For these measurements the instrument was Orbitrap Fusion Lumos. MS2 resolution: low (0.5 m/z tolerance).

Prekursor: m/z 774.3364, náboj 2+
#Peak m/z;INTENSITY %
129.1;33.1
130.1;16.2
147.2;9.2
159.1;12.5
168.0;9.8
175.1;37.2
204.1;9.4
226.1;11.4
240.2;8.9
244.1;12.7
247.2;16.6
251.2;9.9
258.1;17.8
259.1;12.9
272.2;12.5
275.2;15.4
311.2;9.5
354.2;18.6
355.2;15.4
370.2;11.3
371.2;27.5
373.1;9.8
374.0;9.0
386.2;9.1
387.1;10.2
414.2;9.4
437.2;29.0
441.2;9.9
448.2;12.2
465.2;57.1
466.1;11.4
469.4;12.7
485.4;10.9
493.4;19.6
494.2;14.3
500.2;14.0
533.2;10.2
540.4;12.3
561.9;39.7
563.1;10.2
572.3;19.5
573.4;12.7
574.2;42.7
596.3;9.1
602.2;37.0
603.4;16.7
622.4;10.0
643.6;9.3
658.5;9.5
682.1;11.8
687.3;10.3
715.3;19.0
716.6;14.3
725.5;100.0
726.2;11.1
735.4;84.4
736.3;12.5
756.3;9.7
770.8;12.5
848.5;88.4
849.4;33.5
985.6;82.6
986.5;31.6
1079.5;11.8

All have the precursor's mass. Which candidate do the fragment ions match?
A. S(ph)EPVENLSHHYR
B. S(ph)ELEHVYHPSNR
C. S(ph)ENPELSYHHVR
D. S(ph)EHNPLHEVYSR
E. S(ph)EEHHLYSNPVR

Which one? E, S(ph)EEHHLYSNPVR.

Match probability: 0.99
Ions assigned:
p-98^2+	725.5
y_7	848.5
y_6	735.4
y_8	985.6
b_4-98	465.2
y_9^2+	561.9
y_1	175.1
b_5-98	602.2
y_7 13C	849.4
y_8 13C	986.5
y_3	371.2
y_8^2+	493.4
y_5	572.3
b_6-98	715.3
y_3-17	354.2
b_5-98 13C	603.4
y_6 13C	736.3
b_9-98^2+	540.4
b_9-98	1079.5
b_4-98 13C	466.1
y_4	485.4
b_4	563.1